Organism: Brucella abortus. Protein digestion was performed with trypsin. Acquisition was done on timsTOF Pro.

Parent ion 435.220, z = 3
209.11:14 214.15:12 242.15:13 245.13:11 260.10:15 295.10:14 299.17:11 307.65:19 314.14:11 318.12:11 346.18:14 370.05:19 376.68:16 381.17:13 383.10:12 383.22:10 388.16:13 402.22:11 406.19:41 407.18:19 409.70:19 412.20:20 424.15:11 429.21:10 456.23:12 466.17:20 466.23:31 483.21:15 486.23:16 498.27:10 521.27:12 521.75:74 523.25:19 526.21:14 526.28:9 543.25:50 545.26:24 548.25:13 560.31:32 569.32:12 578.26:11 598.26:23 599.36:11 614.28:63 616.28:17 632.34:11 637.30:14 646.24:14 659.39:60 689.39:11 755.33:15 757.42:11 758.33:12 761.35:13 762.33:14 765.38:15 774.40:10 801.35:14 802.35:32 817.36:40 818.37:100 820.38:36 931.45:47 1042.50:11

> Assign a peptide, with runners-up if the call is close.
IMQLGFAHAC(cam)R
Probability: 99%

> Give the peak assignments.
406.19 y3+; 543.25 y4+; 614.28 y5+; 307.65 y5++; 761.35 y6+; 381.17 y6++; 818.37 y7+; 409.70 y7++; 931.45 y8+; 466.23 y8++; 245.13 b2+; 318.12 y2-NH3+; 526.21 y4-NH3+; 801.35 y7-NH3+; 1042.50 y9-NH3+; 521.75 y9-NH3++; 526.28 b5-NH3+; 429.21 p-H2O+++; 214.15 int QL-CO; 242.15 int QL; 260.10 int MQ; 299.17 int QLG

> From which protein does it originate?
DNA-directed RNA polymerase subunit beta' (rpoC, Q57CP9), residues 624 to 634.

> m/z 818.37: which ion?
The peak at m/z 818.37 is y7+: the last 7 residues (GFAHACR), charge 1+.

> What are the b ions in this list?
b2.

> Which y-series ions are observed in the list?
y3, y4, y5, y6, y7 and y8.